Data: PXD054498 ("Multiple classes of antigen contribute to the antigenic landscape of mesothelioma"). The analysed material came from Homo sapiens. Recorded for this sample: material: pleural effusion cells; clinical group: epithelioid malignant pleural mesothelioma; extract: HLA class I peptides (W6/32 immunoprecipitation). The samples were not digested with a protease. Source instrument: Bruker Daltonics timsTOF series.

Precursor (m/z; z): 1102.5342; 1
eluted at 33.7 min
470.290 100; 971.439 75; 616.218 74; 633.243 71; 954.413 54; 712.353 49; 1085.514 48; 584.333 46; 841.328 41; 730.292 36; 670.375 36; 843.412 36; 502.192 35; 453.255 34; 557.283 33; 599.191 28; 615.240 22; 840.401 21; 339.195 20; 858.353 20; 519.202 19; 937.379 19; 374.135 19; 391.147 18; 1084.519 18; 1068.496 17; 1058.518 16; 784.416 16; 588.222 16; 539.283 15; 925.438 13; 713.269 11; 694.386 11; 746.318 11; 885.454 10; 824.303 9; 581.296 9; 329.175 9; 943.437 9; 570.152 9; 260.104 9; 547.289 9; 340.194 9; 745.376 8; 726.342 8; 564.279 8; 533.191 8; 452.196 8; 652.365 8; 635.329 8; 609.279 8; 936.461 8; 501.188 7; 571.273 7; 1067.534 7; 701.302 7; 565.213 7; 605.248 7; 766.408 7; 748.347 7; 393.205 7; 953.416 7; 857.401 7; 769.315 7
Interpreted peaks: [(470.290, "y4"), (971.439, "b8"), (616.218, "b5-NH3"), (633.243, "b5"), (954.413, "b8-NH3"), (1085.514, "parent-NH3"), (584.333, "y5"), (841.328, "b7-NH3"), (730.292, "b6"), (843.412, "y7"), (615.240, "b5-H2O"), (339.195, "int. PQI"), (858.353, "b7"), (519.202, "b4"), (391.147, "b3"), (1084.519, "parent-H2O"), (713.269, "b6-NH3"), (943.437, "a8"), (260.104, "b2"), (340.194, "int. PQI M+1"), (501.188, "b4-H2O"), (605.248, "a5"), (953.416, "b8-H2O")]
Rank 1: QMMQNPQIL
Certainty: 0.99
Modified residues: none
Backbone bonds with an ion: 7 of 8
Protein: Nucleosome assembly protein 1-like 1 (NAP1L1, P55209)
Protein positions: 41-49
Stretches of unproven order: Q1-M2